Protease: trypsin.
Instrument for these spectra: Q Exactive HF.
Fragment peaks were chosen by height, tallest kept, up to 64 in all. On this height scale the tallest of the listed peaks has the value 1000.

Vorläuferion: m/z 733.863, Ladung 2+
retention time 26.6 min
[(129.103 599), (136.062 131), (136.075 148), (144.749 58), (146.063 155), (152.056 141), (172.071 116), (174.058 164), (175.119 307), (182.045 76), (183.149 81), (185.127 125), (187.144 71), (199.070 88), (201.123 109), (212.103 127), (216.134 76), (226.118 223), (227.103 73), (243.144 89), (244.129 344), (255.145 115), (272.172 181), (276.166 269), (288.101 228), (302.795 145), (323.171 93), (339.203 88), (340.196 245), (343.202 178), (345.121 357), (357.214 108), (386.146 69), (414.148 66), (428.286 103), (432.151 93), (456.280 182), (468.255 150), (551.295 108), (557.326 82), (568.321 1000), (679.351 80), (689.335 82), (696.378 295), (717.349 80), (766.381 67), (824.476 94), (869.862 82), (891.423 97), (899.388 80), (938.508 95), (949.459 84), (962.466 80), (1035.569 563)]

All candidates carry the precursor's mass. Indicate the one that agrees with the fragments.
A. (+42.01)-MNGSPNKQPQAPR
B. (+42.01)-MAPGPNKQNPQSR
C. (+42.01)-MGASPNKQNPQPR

A, namely (+42.01)-MNGSPNKQPQAPR. The number of matched b and y ions is 12 for A, 2 for B and 3 for C.

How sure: 99%
Explained peaks:
- a1, 146.063
- internal NG, 172.071
- b1, 174.058
- y1, 175.119
- internal PN, 212.103
- internal QP, 226.118
- internal NK, 243.144
- y2-NH3, 255.145
- y2, 272.172
- b2, 288.101
- internal PNK, 340.196
- y3, 343.202
- b3, 345.121
- b4-H2O, 414.148
- b4, 432.151
- internal PNKQ, 468.255
- y5-NH3, 551.295
- y5, 568.321
- y6-NH3, 679.351
- y6, 696.378
- y7, 824.476
- y8, 938.508
- y9, 1035.569